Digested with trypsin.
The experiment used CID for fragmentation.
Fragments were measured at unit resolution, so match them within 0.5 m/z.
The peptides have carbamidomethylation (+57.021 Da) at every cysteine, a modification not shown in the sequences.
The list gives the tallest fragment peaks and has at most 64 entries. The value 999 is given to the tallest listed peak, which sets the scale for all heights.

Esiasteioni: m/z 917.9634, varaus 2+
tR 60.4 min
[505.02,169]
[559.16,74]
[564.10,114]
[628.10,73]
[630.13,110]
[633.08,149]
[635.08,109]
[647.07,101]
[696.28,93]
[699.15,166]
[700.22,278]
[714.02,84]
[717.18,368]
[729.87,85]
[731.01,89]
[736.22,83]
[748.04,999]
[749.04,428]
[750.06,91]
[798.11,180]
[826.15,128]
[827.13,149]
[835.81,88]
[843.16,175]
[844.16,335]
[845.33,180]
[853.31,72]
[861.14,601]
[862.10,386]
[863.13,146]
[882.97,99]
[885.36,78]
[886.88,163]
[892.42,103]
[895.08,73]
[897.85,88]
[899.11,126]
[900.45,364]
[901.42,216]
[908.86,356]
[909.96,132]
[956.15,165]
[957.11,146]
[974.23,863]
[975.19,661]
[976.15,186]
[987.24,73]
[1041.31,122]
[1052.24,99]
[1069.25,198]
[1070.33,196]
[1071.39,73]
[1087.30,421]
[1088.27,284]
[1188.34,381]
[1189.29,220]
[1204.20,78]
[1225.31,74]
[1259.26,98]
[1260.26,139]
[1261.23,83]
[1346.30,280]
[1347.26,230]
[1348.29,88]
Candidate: FNNLSATILIDQGDADK - 99%
Modified residues: none | Precursor mass error: +0.8 ppm | Share of listed intensity explained: 56% | Observed mass: 1833.912 Da
Matched peaks:
[505.02,169] <y_5+>
[559.16,74] <b_5-NH3+>
[564.10,114] <none>
[628.10,73] <none>
[630.13,110] <b_6-NH3+ or y_12++>
[633.08,149] <y_6+>
[635.08,109] <none>
[647.07,101] <b_6+>
[696.28,93] <none>
[699.15,166] <none>
[700.22,278] <none>
[714.02,84] <none>
[717.18,368] <none>
[729.87,85] <none>
[731.01,89] <y_7-NH3+ or b_7-NH3+>
[736.22,83] <none>
[748.04,999] <y_7+>
[749.04,428] <y_7+ 13C>
[750.06,91] <none>
[798.11,180] <none>
[826.15,128] <none>
[827.13,149] <none>
[835.81,88] <none>
[843.16,175] <b_8-H2O+ or y_8-H2O+>
[844.16,335] <none>
[845.33,180] <none>
[853.31,72] <none>
[861.14,601] <y_8+>
[862.10,386] <y_8+ 13C>
[863.13,146] <none>
[882.97,99] <none>
[885.36,78] <none>
[886.88,163] <none>
[892.42,103] <none>
[895.08,73] <none>
[897.85,88] <none>
[899.11,126] <none>
[900.45,364] <none>
[901.42,216] <none>
[908.86,356] <parent-H2O++>
[909.96,132] <none>
[956.15,165] <none>
[957.11,146] <none>
[974.23,863] <y_9+>
[975.19,661] <y_9+ 13C>
[976.15,186] <none>
[987.24,73] <none>
[1041.31,122] <none>
[1052.24,99] <none>
[1069.25,198] <y_10-H2O+ or b_10-H2O+>
[1070.33,196] <none>
[1071.39,73] <none>
[1087.30,421] <y_10+>
[1088.27,284] <y_10+ 13C>
[1188.34,381] <y_11+>
[1189.29,220] <y_11+ 13C>
[1204.20,78] <none>
[1225.31,74] <none>
[1259.26,98] <y_12+>
[1260.26,139] <none>
[1261.23,83] <none>
[1346.30,280] <y_13+>
[1347.26,230] <y_13+ 13C>
[1348.29,88] <none>